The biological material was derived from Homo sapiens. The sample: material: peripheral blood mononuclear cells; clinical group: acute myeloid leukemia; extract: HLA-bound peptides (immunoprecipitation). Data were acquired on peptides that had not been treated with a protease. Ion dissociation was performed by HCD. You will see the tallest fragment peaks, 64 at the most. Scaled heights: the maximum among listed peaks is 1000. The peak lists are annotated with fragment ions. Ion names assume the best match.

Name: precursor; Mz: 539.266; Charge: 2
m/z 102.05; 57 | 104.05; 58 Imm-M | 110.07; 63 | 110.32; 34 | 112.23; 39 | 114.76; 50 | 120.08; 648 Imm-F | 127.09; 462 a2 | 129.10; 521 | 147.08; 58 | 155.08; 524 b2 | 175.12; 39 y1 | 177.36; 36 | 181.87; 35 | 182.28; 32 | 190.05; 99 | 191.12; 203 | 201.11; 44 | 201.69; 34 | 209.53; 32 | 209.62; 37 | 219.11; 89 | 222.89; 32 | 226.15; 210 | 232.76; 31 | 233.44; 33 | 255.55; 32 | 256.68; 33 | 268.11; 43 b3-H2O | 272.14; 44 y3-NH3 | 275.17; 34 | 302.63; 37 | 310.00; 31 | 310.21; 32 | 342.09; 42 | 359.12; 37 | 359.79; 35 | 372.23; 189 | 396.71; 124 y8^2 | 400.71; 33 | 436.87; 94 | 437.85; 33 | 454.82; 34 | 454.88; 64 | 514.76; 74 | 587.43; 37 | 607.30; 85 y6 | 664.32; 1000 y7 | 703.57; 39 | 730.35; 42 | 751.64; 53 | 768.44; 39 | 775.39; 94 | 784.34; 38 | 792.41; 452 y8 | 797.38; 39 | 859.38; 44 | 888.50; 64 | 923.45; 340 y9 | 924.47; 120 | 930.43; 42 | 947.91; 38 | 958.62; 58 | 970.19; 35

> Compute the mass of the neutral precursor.
Using (m/z − 1.00728) × 2, the mass is 1076.517 Da.

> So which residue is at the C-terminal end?
R (arginine).

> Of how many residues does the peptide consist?
Number of residues: 11.

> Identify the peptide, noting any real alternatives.
GPMKGGNFGGR
Posterior probability: 0.99
Close rivals: none

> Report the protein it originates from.
Heterogeneous nuclear ribonucleoprotein A1 (HNRNPA1, P09651), residues 326 to 336 (other genes whose proteins hold it: 1).

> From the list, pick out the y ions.
y1, y6, y7, y8 and y9.

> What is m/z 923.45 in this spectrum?
The ion observed at m/z 923.45 is y9. It represents the last 9 residues (MKGGNFGGR), charge 1+.

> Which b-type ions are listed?
b2.